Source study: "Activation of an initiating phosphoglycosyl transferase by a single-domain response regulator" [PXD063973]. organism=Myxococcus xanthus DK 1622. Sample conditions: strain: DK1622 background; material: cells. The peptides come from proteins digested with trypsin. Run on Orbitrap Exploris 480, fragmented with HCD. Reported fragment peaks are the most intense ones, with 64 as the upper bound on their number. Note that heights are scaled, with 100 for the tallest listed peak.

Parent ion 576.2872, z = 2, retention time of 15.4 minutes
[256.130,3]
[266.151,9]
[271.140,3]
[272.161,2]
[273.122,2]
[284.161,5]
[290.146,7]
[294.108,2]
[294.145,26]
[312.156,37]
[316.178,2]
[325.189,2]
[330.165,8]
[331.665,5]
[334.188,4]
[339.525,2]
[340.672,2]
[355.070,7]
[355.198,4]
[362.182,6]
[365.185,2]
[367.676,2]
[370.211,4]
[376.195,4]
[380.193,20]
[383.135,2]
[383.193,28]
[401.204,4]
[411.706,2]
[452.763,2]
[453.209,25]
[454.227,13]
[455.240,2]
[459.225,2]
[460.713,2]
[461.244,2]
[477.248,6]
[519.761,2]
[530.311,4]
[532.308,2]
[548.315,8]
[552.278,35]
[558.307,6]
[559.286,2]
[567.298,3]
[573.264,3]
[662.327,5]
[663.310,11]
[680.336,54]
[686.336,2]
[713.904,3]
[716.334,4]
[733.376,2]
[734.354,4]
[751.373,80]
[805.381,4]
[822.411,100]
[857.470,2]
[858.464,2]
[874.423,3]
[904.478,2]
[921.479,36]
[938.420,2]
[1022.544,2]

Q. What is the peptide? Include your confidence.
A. ETVAAQVYDR (confidence 0.99)

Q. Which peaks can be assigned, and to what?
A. [(271.14, "internal-AAQ"), (272.16, "internal-TVA"), (273.12, "y2-NH3"), (290.15, "y2"), (312.16, "b3-H2O"), (330.17, "b3"), (331.67, "y5-H2O 2+"), (340.67, "y5 2+"), (367.68, "y6-NH3 2+"), (370.21, "internal-VAAQ"), (383.19, "b4-H2O"), (401.20, "b4"), (411.71, "y7 2+"), (453.21, "y3"), (454.23, "b5-H2O"), (461.24, "y8 2+"), (552.28, "y4"), (662.33, "y5-H2O"), (663.31, "y5-NH3"), (680.34, "y5"), (734.35, "y6-NH3"), (751.37, "y6"), (805.38, "y7-NH3"), (822.41, "y7"), (921.48, "y8")]

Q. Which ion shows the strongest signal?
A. It is y7 at m/z 822.411: the last 7 residues (AAQVYDR), charge 1+.

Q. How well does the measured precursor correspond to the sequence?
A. The calculated value is m/z 576.2882, and the resulting error is -1.7 ppm.

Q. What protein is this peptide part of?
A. TIGR04552 family protein (MXAN_4858, Q1D2V7), residues 217 to 226.